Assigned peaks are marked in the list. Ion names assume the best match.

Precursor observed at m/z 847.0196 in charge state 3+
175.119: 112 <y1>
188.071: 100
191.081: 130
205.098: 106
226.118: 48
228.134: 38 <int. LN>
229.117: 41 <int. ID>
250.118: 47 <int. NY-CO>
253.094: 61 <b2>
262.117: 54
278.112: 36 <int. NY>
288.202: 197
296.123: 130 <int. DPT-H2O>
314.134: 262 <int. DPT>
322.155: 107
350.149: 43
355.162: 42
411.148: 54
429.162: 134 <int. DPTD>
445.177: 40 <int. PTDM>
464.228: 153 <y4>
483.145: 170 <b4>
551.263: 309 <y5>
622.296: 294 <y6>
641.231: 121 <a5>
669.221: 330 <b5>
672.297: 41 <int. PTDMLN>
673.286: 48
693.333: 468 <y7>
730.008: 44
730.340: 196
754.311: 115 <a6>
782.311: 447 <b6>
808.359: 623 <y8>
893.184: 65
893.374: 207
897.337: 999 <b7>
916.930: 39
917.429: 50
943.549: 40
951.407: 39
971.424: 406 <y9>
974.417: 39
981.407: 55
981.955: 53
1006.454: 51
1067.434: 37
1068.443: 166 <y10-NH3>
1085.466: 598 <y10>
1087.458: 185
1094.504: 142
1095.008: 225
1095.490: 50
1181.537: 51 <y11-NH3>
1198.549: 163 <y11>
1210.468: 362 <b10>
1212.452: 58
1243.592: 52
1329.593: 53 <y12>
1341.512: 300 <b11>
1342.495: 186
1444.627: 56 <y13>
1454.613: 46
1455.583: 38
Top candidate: HDDDWIDPTDMLNYDAASGTMR [very strong, 99%]
Modifications: none; Calculated mass: 2538.0428 Da; Mass error: -2.3 ppm; Explained intensity: 72%; Bond coverage: 16 of 21; From protein: Chloride channel CLIC-like protein 1 (CLCC1, Q96S66); Position in protein: 19-40; Species: Homo sapiens; Measured neutral mass: 2538.037 Da; Order not fixed by the main ion series: H1-D2, P8-T9, G19-M21

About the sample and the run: The biological material was derived from Homo sapiens. Sample conditions: material: cells; extract: EGFR immunoprecipitate; method: AP-MS, Q Exactive. MS2 fragmentation method: HCD.